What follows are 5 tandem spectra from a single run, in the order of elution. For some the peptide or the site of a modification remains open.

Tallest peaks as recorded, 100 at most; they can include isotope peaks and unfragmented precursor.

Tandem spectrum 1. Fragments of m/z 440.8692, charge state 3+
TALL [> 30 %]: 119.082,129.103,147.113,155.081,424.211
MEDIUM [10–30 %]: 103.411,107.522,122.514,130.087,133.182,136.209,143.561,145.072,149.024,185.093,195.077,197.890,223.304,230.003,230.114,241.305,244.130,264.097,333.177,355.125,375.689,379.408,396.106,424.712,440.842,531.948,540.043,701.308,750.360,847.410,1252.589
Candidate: TQEDPSSKDGEK (very likely)
Labelled peaks: y1-H2O at 129.103, y1-NH3 at 130.087, y1 at 147.113, b2 at 230.114, y3 at 333.177, y7(2+) at 375.689, y8(2+) at 424.211, y8(2+) M+1 at 424.712, y7 at 750.360, y8 at 847.410

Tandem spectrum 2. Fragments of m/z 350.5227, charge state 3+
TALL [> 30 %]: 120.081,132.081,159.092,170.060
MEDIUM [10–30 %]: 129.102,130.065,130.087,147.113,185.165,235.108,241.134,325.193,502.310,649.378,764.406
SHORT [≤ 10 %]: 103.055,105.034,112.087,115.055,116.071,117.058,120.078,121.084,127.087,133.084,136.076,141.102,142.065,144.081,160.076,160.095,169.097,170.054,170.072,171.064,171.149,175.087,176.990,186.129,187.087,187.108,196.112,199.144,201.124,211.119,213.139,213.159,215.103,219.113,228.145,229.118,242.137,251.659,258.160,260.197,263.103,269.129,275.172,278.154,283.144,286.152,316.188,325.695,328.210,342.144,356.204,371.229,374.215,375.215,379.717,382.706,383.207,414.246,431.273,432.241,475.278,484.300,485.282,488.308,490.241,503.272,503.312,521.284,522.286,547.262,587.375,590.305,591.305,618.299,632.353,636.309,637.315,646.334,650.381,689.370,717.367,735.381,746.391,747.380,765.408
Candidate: WVDFARGAK (near certain)
Labelled peaks: immonium R-NH3 at 112.087, immonium F at 120.081, immonium F M+1 at 121.084, y1-H2O at 129.102, y1-NH3 at 130.087, y1 at 147.113, immonium W at 159.092, immonium W M+1 at 160.095, y2-NH3 at 201.124, y5(2+) at 251.659, a2 at 258.160, y3 at 275.172, b2 at 286.152, y6(2+) at 325.193, y6(2+) M+1 at 325.695, int ARGA at 356.204, int FAR at 375.215, y7(2+) at 382.706, y7(2+) M+1 at 383.207, y4-NH3 at 414.246, y4 at 431.273, y8(2+) at 432.241, y5-NH3 at 485.282, int DFAR at 490.241, y5 at 502.310, y5 M+1 at 503.312, y6-NH3 at 632.353, y6 at 649.378, y6 M+1 at 650.381, y7-H2O at 746.391, y7-NH3 at 747.380, y7 at 764.406, y7 M+1 at 765.408

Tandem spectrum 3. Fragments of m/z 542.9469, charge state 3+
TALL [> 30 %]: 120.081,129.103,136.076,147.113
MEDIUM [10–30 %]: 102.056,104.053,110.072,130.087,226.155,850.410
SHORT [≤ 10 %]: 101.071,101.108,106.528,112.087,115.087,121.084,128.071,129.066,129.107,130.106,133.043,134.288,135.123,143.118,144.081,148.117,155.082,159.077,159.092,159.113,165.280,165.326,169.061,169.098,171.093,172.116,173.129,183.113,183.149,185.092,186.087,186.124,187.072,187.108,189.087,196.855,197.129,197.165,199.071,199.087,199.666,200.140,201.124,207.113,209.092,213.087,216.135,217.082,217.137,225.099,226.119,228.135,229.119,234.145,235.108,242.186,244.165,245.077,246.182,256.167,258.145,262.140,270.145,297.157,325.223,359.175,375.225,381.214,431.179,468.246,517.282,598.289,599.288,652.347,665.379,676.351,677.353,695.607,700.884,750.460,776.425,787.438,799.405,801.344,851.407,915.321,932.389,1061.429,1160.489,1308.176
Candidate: KIPKVEMSDMSFSK (near certain)
Labelled peaks: a1 at 101.108, immonium E at 102.056, immonium M at 104.053, immonium F at 120.081, immonium F M+1 at 121.084, y1-H2O at 129.103, y1-NH3 at 130.087, y1-H2O M+1 at 130.106, y1 at 147.113, y1 M+1 at 148.117, y2-H2O at 216.135, y2 at 234.145, b2 at 242.186, int PKV at 325.223, y3 at 381.214, y4 at 468.246, y5 at 599.288, y7 at 801.344, y8 at 932.389, y9 at 1061.429, y10 at 1160.489

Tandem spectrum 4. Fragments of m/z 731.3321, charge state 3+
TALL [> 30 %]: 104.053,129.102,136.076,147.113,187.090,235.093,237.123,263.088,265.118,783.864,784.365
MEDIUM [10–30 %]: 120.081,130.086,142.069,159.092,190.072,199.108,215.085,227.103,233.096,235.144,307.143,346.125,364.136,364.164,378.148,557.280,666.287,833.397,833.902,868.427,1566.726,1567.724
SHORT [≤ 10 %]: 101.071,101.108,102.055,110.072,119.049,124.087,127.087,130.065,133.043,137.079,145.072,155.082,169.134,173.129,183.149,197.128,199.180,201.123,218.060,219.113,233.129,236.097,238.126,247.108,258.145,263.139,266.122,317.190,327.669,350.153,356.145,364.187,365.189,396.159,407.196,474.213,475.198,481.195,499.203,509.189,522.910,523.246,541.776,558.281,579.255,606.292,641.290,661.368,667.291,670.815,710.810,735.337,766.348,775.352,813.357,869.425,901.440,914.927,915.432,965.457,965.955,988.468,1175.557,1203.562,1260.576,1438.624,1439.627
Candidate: MMTYVPEEERLFSSQGC[Carbamidomethyl]K (near certain)
Labelled peaks: immonium Q at 101.071, immonium K at 101.108, immonium E at 102.055, immonium M at 104.053, immonium F at 120.081, y1-H2O at 129.102, y1-NH3 at 130.086, immonium C(cam) at 133.043, immonium Y at 136.076, immonium Y M+1 at 137.079, y1 at 147.113, int VP-CO at 169.134, int VP at 197.128, int PE-CO at 199.108, int MT-H2O at 215.085, int GC[Carbamidomethyl] at 218.060, int PE at 227.103, int MT at 233.096, a2 at 235.093, int YV-CO at 235.144, a2 M+1 at 236.097, int TY-CO at 237.123, int TY-CO M+1 at 238.126, int TY-H2O at 247.108, b2 at 263.088, int YV at 263.139, int TY at 265.118, int TY M+1 at 266.122, y2 at 307.143, b3-H2O at 346.125, int PEE at 356.145, b3 at 364.136, y3 at 364.164, int TYV at 364.187, int TYV M+1 at 365.189, int MTY-H2O at 378.148, int MTY at 396.159, y4-H2O at 474.213, y4-NH3 at 475.198, b4-H2O at 509.189, y9(2+) at 541.776, y5 at 579.255, y10(2+) at 606.292, int PEEER at 641.290, y6 at 666.287, y6 M+1 at 667.291, y11(2+) at 670.815, y12(2+) at 735.337, y13-NH3(2+) at 775.352, y13(2+) at 783.864, y13(2+) M+1 at 784.365, y7 at 813.357, y14(2+) at 833.397, y14(2+) M+1 at 833.902, y16(2+) at 965.457, y16(2+) M+1 at 965.955, y13 at 1566.726, y13 M+1 at 1567.724

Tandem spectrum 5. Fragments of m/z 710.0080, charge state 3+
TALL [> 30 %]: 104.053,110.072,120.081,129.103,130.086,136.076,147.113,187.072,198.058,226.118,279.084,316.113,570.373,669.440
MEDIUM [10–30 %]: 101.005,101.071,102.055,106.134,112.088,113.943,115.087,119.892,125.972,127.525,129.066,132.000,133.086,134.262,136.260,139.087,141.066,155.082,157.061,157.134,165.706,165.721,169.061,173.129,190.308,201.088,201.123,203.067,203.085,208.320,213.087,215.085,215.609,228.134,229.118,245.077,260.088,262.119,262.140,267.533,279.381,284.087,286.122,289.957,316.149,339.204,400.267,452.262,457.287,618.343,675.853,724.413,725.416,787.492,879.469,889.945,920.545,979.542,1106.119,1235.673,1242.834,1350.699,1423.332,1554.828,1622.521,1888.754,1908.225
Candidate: MM[Oxidation]ADEALDSGLVSRVFQDK (likely); alternatively M[Oxidation]MADEALDSGLVSRVFQDK (long shot)
The site of the modification is ambiguous.
Labelled peaks for the first candidate: immonium Q at 101.071, immonium E at 102.055, immonium M at 104.053, immonium R-NH3 at 112.088, immonium F at 120.081, y1-H2O at 129.103, y1-NH3 at 130.086, y1 at 147.113, b2-CH4SO at 215.085, int DSG at 260.088, y2 at 262.140, b2 at 279.084, b3-CH4SO at 286.122, int ADE at 316.113, int LDS at 316.149, y11(2+) at 618.343, y12(2+) at 675.853, y7 at 879.469, y16(2+) at 889.945, y11 at 1235.673, y12 at 1350.699

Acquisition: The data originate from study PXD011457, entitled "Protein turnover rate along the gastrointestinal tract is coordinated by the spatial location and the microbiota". The biological material was derived from Mus musculus. Epithelial cells were lysed in boiling SDS buffer, digested with LysC by FASP and fractionated by SAX into pH fractions. Mucus samples were prepared by FASP with guanidinium chloride. Analysis was by nanoLC-MS/MS on a Q Exactive. Conditions of this sample: fraction: SAX fraction pH 3. Precursor fragmentation: HCD.